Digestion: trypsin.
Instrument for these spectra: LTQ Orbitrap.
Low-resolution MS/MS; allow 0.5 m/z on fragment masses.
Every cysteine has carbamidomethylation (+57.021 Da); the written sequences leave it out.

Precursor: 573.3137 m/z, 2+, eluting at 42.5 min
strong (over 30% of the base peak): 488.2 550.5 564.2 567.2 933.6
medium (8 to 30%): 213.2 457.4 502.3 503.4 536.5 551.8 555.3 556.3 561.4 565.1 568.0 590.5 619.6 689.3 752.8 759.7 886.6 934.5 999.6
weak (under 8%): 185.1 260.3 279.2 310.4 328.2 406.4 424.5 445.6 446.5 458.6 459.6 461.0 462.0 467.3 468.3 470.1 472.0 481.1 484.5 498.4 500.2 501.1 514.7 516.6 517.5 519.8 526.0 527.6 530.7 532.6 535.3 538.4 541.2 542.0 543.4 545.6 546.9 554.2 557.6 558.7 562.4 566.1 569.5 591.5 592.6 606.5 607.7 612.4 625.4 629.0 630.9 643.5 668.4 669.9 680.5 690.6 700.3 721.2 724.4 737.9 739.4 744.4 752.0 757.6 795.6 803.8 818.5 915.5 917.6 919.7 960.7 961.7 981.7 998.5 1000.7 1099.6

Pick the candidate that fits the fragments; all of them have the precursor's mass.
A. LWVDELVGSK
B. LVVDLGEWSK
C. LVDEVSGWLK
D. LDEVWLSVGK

C. b and y ion matches: 5 for A, 6 for B, 17 for C and 8 for D.

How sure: very high
Peaks accounted for: 213.2 (b(2)), 260.3 (y(2)), 310.4 (b(3)-H2O), 328.2 (b(3)), 446.5 (y(3)), 457.4 (b(4)), 458.6 (b(4) 13C), 503.4 (y(4)), 538.4 (b(5)-H2O), 556.3 (b(5)), 564.2 (prec-H2O++), 590.5 (y(5)), 591.5 (y(5) 13C), 625.4 (b(6)-H2O), 643.5 (b(6)), 689.3 (y(6)), 700.3 (b(7)), 818.5 (y(7)), 886.6 (b(8)), 933.6 (y(8)), 934.5 (y(8) 13C), 999.6 (b(9)), 1000.7 (b(9) 13C)